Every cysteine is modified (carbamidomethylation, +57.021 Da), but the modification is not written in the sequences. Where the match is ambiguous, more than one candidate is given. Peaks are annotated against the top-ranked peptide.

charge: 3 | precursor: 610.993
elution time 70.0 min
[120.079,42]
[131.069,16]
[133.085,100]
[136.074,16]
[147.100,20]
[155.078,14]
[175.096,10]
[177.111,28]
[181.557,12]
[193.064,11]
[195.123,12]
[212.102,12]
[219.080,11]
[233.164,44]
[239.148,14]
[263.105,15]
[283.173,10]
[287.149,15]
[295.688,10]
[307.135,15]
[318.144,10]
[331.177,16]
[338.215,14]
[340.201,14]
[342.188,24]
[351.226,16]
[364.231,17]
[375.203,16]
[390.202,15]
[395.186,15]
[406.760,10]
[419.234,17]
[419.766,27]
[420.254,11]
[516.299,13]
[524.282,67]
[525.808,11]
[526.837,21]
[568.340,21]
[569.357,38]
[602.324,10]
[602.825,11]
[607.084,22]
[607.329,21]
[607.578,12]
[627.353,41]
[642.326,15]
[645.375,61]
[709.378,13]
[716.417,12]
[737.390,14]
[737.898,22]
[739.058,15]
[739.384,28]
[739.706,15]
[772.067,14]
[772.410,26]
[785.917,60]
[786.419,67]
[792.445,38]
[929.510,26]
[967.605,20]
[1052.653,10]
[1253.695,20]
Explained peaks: y5 645.375 | y6 +F 792.445 | y7 +H 929.510 | y10 +PNL 1253.695 | y10^2 627.353 | y12^2 +GY 737.390 | y13^2 +P 785.917 | y13^3 524.282 | b11^2 642.326 | b3-H2O 340.201 | a2 233.164 | PGY internal 318.144 | imm F 120.079 | imm Y 136.074 | y12^2+i 737.898 | y13^2+i 786.419
Match: LFPGYPNLHFPLRPY
How sure: very strong, 99%
Modifications: none | Molecular formula: C92H127N21O19 | Intensity explained: 39% | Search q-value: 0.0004 | Source protein: Opiorphin prepropeptide (OPRPN, Q99935) | Observed mass: 1829.957 Da

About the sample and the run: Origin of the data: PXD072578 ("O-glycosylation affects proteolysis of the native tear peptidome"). The sample material stems from Homo sapiens. Enzyme: none (no digestion step). Tandem mass spectra were obtained on Orbitrap Eclipse by means of HCD fragmentation.